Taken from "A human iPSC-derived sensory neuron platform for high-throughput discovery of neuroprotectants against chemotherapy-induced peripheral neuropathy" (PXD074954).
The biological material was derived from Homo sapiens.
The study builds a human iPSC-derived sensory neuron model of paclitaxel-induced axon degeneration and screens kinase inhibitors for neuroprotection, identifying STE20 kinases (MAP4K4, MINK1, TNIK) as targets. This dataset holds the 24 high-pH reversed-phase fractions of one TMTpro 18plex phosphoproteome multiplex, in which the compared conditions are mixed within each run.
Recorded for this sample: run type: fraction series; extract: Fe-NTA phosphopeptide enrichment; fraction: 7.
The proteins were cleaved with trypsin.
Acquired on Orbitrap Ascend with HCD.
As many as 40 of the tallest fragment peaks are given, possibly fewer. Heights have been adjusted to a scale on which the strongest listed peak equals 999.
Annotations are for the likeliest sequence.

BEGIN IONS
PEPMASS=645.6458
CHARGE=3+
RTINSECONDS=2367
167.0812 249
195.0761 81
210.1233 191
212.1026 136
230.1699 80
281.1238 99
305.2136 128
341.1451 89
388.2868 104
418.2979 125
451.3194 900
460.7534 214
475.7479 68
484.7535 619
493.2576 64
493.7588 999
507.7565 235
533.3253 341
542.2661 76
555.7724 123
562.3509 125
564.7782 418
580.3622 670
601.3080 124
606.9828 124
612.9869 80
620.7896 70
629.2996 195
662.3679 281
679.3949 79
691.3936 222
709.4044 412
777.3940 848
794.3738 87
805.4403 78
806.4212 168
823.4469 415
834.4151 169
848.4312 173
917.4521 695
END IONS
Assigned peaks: 451.3194 is y1, 580.3622 is y2, 709.4044 is y3, 823.4469 is y4, 460.7534 is y5²⁺, 418.2979 is b1, 533.3253 is b2, 662.3679 is b3, 777.3940 is b4, 848.4312 is b5, 562.3509 is y2-H2O, 691.3936 is y3-H2O, 805.4403 is y4-H2O, 806.4212 is y4-NH3, 917.4521 is b6-H3PO4, 612.9869 is prec-H3PO4³⁺, 212.1026 is PN internal, 341.1451 is PNE internal, 305.2136 is cleaved tag
Proposed peptide: [TMTpro]-LDEDAS[Phospho]PNEEK[TMTpro]
Match probability: 99%
PTMs: a TMTpro tag on the N-terminus, phosphorylation on S6 and a TMTpro tag on K11
Elemental formula: C66[13C]14H130N15[15N]4O33P
Precursor error: -0.6 ppm
Matched intensity: 59%
Backbone bonds with an ion: 10 of 10
From protein: Kinesin light chain 2 (KLC2, Q9H0B6)
Residues: 146-156
Order taken from the database: none